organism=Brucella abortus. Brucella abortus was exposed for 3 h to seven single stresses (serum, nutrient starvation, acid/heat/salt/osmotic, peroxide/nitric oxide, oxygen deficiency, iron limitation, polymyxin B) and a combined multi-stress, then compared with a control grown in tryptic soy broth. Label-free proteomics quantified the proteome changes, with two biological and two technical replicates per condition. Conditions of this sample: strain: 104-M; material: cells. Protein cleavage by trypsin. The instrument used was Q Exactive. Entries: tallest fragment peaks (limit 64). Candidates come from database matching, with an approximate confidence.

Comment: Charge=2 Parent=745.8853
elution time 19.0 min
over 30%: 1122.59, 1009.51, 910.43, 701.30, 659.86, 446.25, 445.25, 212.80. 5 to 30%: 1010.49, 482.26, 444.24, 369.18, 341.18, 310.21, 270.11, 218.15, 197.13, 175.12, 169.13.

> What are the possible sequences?
#1 GDPVIVEKDEHPR (confident)

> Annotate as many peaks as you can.
ion	m/z
int(PV-CO)	169.13
y1	175.12
int(PV)	197.13
b3	270.11
int(PVI)	310.21
a4	341.18
b4	369.18
b5	482.26
y11^2	659.86
y7	910.43
y8	1009.51
y9	1122.59

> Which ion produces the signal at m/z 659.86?
mz=659.86; ion=y11^2; description=the last 11 residues (PVIVEKDEHPR), charge 2+

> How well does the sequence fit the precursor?
Calculated m/z: 745.8835; error: +2.4 ppm.

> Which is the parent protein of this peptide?
Thiolase (pcaF, Q2YKP8), residues 215 to 227.

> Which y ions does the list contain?
y1, y7, y8, y9 and y11.